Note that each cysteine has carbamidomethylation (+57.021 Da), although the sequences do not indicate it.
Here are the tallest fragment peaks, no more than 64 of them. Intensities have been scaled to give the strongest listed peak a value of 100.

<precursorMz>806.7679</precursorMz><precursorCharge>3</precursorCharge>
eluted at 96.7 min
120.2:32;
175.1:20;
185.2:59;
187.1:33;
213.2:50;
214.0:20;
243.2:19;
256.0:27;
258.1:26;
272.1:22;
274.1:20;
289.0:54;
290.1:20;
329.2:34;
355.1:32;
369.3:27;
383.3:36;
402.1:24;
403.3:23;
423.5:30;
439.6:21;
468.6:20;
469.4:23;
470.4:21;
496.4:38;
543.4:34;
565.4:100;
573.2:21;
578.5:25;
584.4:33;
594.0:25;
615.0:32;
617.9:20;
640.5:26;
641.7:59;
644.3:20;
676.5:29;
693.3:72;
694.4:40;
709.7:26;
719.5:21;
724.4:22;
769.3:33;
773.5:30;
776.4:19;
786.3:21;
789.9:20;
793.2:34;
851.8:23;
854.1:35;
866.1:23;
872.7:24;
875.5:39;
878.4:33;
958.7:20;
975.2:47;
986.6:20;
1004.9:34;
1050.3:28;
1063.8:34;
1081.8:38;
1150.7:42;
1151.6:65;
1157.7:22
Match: LVVALSGVESEAISGEALQYLNR (confidence 0.99)
Modified residues: none; Formula: C106H176N28O36; Bond coverage: 13 of 22; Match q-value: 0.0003; Protein match: Corrinoid adenosyltransferase (meaD, A0A2N9AUP8); Protein positions: 140-162; Organism: Methylorubrum extorquens; Precursor neutral mass: 2417.282 Da
Interpreted peaks:
120.2:32 [n/a];
175.1:20 [y1];
185.2:59 [a2];
187.1:33 [n/a];
213.2:50 [b2];
214.0:20 [n/a];
243.2:19 [n/a];
256.0:27 [n/a];
258.1:26 [n/a];
272.1:22 [y2-NH3];
274.1:20 [n/a];
289.0:54 [y2];
290.1:20 [n/a];
329.2:34 [n/a];
355.1:32 [n/a];
369.3:27 [n/a];
383.3:36 [b4];
402.1:24 [y3];
403.3:23 [n/a];
423.5:30 [n/a];
439.6:21 [y7++];
468.6:20 [n/a];
469.4:23 [n/a];
470.4:21 [n/a];
496.4:38 [b5];
543.4:34 [n/a];
565.4:100 [y4];
573.2:21 [n/a];
578.5:25 [b12++];
584.4:33 [n/a];
594.0:25 [n/a];
615.0:32 [n/a];
617.9:20 [n/a];
640.5:26 [b7];
641.7:59 [n/a];
644.3:20 [n/a];
676.5:29 [n/a];
693.3:72 [y5];
694.4:40 [y5 isotope];
709.7:26 [n/a];
719.5:21 [n/a];
724.4:22 [n/a];
769.3:33 [n/a];
773.5:30 [n/a];
776.4:19 [n/a];
786.3:21 [n/a];
789.9:20 [n/a];
793.2:34 [n/a];
851.8:23 [n/a];
854.1:35 [n/a];
866.1:23 [n/a];
872.7:24 [n/a];
875.5:39 [n/a];
878.4:33 [n/a];
958.7:20 [n/a];
975.2:47 [n/a];
986.6:20 [n/a];
1004.9:34 [n/a];
1050.3:28 [n/a];
1063.8:34 [y9];
1081.8:38 [n/a];
1150.7:42 [y10];
1151.6:65 [n/a];
1157.7:22 [n/a]

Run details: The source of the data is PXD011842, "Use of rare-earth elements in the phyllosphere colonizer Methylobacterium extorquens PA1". The sample comes from Methylorubrum extorquens PA1. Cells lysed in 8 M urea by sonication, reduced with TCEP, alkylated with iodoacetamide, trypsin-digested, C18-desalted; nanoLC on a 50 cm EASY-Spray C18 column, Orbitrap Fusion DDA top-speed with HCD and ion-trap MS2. Sample conditions: strain: PA1; material: bacterial cells. Digest: trypsin. Acquired on Orbitrap Fusion with HCD. The fragment scans are low resolution (about ±0.5 m/z).